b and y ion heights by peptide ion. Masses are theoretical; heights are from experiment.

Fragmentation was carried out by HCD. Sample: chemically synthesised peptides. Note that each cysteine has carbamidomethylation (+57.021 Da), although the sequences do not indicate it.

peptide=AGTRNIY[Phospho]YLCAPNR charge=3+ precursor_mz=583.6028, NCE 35
m/z 129.066, intensità 1 <b_2+>
m/z 175.119, intensità 16 <y_1+>
m/z 193.611, intensità 5 <y_3++>
m/z 229.130, intensità 3 <y_4++>
m/z 289.162, intensità 4 <y_2+>
m/z 309.145, intensità 3 <y_5++>
m/z 386.215, intensità 51 <y_3+>
m/z 428.689, intensità 14 <b_7++>
m/z 457.252, intensità 45 <y_4+>
m/z 500.258, intensità 11 <b_5+>
m/z 510.221, intensità 1 <b_8++>
m/z 613.342, intensità 39 <b_6+>
m/z 617.282, intensità 100 <y_5+>
m/z 730.366, intensità 27 <y_6+>
m/z 839.382, intensità 5 <y_13++>
m/z 856.371, intensità 46 <b_7+>
m/z 893.430, intensità 21 <y_7+>
m/z 1019.435, intensità 30 <b_8+>
m/z 1132.519, intensità 8 <b_9+>
m/z 1136.459, intensità 2 <y_8+>

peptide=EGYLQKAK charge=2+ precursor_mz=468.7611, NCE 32
m/z 147.113, intensità 45 <y_1+>
m/z 187.071, intensità 21 <b_2+>
m/z 218.150, intensità 41 <y_2+>
m/z 294.197, intensità 10 <y_5++>
m/z 346.245, intensità 73 <y_3+>
m/z 350.135, intensità 24 <b_3+>
m/z 375.729, intensità 22 <y_6++>
m/z 404.240, intensità 24 <y_7++>
m/z 474.303, intensità 78 <y_4+>
m/z 587.388, intensità 100 <y_5+>
m/z 750.451, intensità 23 <y_6+>
m/z 790.409, intensità 13 <b_7+>
m/z 807.472, intensità 26 <y_7+>

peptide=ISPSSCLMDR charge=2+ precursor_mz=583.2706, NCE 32
m/z 175.119, intensità 12 <y_1+>
m/z 201.123, intensità 12 <b_2+>
m/z 290.146, intensità 3 <y_2+>
m/z 421.186, intensità 7 <y_3+>
m/z 483.213, intensità 100 <y_8++>
m/z 526.729, intensità 9 <y_9++>
m/z 534.270, intensità 7 <y_4+>
m/z 694.301, intensità 9 <y_5+>
m/z 781.333, intensità 30 <y_6+>
m/z 868.365, intensità 41 <y_7+>
m/z 965.418, intensità 39 <y_8+>
m/z 1052.450, intensità 7 <y_9+>

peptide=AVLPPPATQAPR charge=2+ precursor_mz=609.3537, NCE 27
m/z 171.113, intensità 10 <b_2+>
m/z 284.197, intensità 4 <b_3+>
m/z 370.706, intensità 4 <y_7++>
m/z 419.233, intensità 20 <y_8++>
m/z 467.759, intensità 100 <y_9++>
m/z 524.301, intensità 6 <y_10++>
m/z 740.405, intensità 8 <y_7+>
m/z 837.458, intensità 15 <y_8+>
m/z 934.510, intensità 30 <y_9+>
m/z 1047.595, intensità 2 <y_10+>

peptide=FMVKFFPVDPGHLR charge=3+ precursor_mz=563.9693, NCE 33
m/z 175.119, intensità 7 <y_1+>
m/z 213.135, intensità 6 <y_3++>
m/z 241.645, intensità 2 <y_4++>
m/z 279.116, intensità 13 <b_2+>
m/z 288.203, intensità 3 <y_2+>
m/z 290.172, intensità 57 <y_5++>
m/z 347.685, intensità 4 <y_6++>
m/z 378.185, intensità 3 <b_3+>
m/z 425.262, intensità 6 <y_3+>
m/z 445.746, intensità 6 <y_8++>
m/z 449.238, intensità 5 <b_7++>
m/z 482.283, intensità 18 <y_4+>
m/z 506.280, intensità 3 <b_4+>
m/z 519.280, intensità 2 <y_9++>
m/z 579.336, intensità 100 <y_5+>
m/z 653.348, intensità 9 <b_5+>
m/z 656.862, intensità 2 <y_11++>
m/z 694.363, intensità 15 <y_6+>
m/z 706.396, intensità 2 <y_12++>
m/z 793.432, intensità 3 <y_7+>
m/z 800.416, intensità 24 <b_6+>
m/z 890.484, intensità 9 <y_8+>
m/z 996.538, intensità 1 <b_8+>
m/z 1037.553, intensità 3 <y_9+>
m/z 1111.564, intensità 3 <b_9+>
m/z 1184.621, intensità 3 <y_10+>

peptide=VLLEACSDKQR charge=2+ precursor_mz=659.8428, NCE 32
m/z 175.119, intensità 11 <y_1+>
m/z 213.160, intensità 100 <b_2+>
m/z 303.178, intensità 7 <y_2+>
m/z 326.244, intensità 20 <b_3+>
m/z 397.185, intensità 7 <y_6++>
m/z 431.272, intensità 32 <y_3+>
m/z 432.703, intensità 28 <y_7++>
m/z 455.286, intensità 7 <b_4+>
m/z 497.225, intensità 29 <y_8++>
m/z 526.324, intensità 3 <b_5+>
m/z 546.299, intensità 7 <y_4+>
m/z 553.767, intensità 93 <y_9++>
m/z 610.309, intensità 43 <y_10++>
m/z 633.331, intensità 26 <y_5+>
m/z 773.386, intensità 2 <b_7+>
m/z 793.362, intensità 51 <y_6+>
m/z 864.399, intensità 86 <y_7+>
m/z 888.413, intensità 1 <b_8+>
m/z 993.442, intensità 80 <y_8+>
m/z 1106.526, intensità 70 <y_9+>
m/z 1219.610, intensità 4 <y_10+>

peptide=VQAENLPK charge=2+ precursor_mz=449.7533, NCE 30
m/z 147.113, intensità 6 <y_1+>
m/z 228.134, intensità 34 <b_2+>
m/z 244.166, intensità 73 <y_2+>
m/z 299.171, intensità 3 <b_3+>
m/z 357.250, intensità 8 <y_3+>
m/z 400.219, intensità 11 <y_7++>
m/z 428.214, intensità 8 <b_4+>
m/z 471.293, intensità 10 <y_4+>
m/z 600.335, intensità 12 <y_5+>
m/z 655.341, intensità 1 <b_6+>
m/z 671.372, intensità 100 <y_6+>
m/z 799.431, intensità 21 <y_7+>

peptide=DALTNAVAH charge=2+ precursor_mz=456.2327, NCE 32
m/z 156.077, intensità 67 <y_1+>
m/z 187.071, intensità 61 <b_2+>
m/z 227.114, intensità 81 <y_2+>
m/z 300.155, intensità 12 <b_3+>
m/z 326.182, intensità 18 <y_3+>
m/z 397.219, intensità 17 <y_4+>
m/z 401.203, intensità 8 <b_4+>
m/z 511.262, intensità 48 <y_5+>
m/z 612.310, intensità 100 <y_6+>
m/z 725.394, intensità 31 <y_7+>

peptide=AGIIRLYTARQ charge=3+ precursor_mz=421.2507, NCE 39
m/z 129.066, intensità 42 <b_2+>
m/z 147.076, intensità 54 <y_1+>
m/z 242.150, intensità 8 <b_3+>
m/z 303.178, intensità 17 <y_2+>
m/z 374.215, intensità 31 <y_3+>
m/z 454.259, intensità 21 <y_7++>
m/z 475.262, intensità 63 <y_4+>
m/z 510.801, intensità 100 <y_8++>
m/z 567.343, intensità 21 <y_9++>
m/z 595.854, intensità 96 <y_10++>
m/z 638.326, intensità 56 <y_5+>
m/z 751.410, intensità 67 <y_6+>
m/z 888.530, intensità 15 <b_8+>

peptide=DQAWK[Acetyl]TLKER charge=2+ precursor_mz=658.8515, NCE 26
m/z 175.119, intensità 24 <y_1+>
m/z 244.093, intensità 83 <b_2+>
m/z 304.162, intensità 20 <y_2+>
m/z 315.130, intensità 70 <b_3+>
m/z 408.751, intensità 6 <y_6++>
m/z 432.257, intensità 28 <y_3+>
m/z 501.209, intensità 14 <b_4+>
m/z 501.790, intensità 60 <y_7++>
m/z 537.309, intensità 100 <y_8++>
m/z 545.341, intensità 22 <y_4+>
m/z 601.338, intensità 88 <y_9++>
m/z 646.388, intensità 77 <y_5+>
m/z 671.315, intensità 13 <b_5+>
m/z 772.362, intensità 4 <b_6+>
m/z 816.494, intensità 90 <y_6+>
m/z 885.446, intensità 3 <b_7+>
m/z 1002.573, intensità 76 <y_7+>
m/z 1073.610, intensità 74 <y_8+>
m/z 1142.584, intensità 10 <b_9+>

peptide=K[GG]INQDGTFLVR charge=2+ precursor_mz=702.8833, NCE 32
m/z 175.119, intensità 20 <y_1+>
m/z 274.187, intensità 5 <y_2+>
m/z 356.229, intensità 12 <b_2+>
m/z 387.271, intensità 5 <y_3+>
m/z 470.272, intensità 5 <b_3+>
m/z 534.340, intensità 4 <y_4+>
m/z 635.388, intensità 2 <y_5+>
m/z 692.409, intensità 29 <y_6+>
m/z 807.436, intensità 21 <y_7+>
m/z 935.495, intensità 20 <y_8+>
m/z 1049.537, intensità 100 <y_9+>
m/z 1162.621, intensità 18 <y_10+>

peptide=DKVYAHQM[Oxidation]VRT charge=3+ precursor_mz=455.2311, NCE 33
m/z 120.066, intensità 37 <y_1+>
m/z 244.129, intensità 55 <b_2+>
m/z 276.167, intensità 16 <y_2+>
m/z 325.668, intensità 2 <y_5++>
m/z 343.198, intensità 37 <b_3+>
m/z 357.682, intensità 9 <b_6++>
m/z 375.235, intensità 16 <y_3+>
m/z 394.198, intensità 100 <y_6++>
m/z 421.711, intensità 15 <b_7++>
m/z 429.716, intensità 60 <y_7++>
m/z 506.261, intensità 5 <b_4+>
m/z 511.248, intensità 90 <y_8++>
m/z 522.270, intensità 29 <y_4+>
m/z 560.782, intensità 93 <y_9++>
m/z 577.298, intensità 10 <b_5+>
m/z 624.830, intensità 4 <y_10++>
m/z 650.329, intensità 54 <y_5+>
m/z 714.357, intensità 6 <b_6+>
m/z 787.388, intensità 14 <y_6+>
m/z 858.425, intensità 18 <y_7+>
m/z 1021.488, intensità 3 <y_8+>